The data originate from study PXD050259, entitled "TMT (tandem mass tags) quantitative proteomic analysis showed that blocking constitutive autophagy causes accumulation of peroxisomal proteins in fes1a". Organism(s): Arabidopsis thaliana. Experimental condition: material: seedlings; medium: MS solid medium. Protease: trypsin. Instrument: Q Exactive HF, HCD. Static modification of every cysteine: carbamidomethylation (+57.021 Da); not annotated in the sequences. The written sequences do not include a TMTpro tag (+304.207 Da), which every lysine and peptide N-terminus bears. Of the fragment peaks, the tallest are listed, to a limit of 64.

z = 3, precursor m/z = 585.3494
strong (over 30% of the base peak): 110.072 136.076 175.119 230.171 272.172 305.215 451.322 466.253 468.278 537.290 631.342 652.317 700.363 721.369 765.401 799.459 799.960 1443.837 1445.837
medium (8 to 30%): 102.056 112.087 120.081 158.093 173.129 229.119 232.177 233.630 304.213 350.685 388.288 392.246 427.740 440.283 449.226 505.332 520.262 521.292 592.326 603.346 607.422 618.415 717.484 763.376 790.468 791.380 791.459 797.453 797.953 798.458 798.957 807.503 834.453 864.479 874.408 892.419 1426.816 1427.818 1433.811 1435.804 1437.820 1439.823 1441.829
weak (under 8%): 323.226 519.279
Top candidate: SEAELLAEKR [0.90]
Monoisotopic mass: 1753.0231 Da | Error: +1.9 ppm | Share of listed intensity explained: 17% | Bond coverage: 8 of 9 | Order not shown by the fragments: A7-E8
Fragment annotation: 102.056 is E immonium, 112.087 is R-NH3 immonium, 158.093 is y_1-NH3, 175.119 is y_1, 304.213 is y_2++, 305.215 is intact tag, 392.246 is b_1, 521.292 is b_2, 592.326 is b_3, 607.422 is y_2, 721.369 is b_4, 790.468 is b_9++, 807.503 is y_4, 834.453 is b_5
Likely also present: YYCTVIDAPGHR [z=3] - 466.253 is y_4, 537.290 is y_5, 631.342 is b_2, 652.317 is y_6, 765.401 is y_7, 892.419 is b_4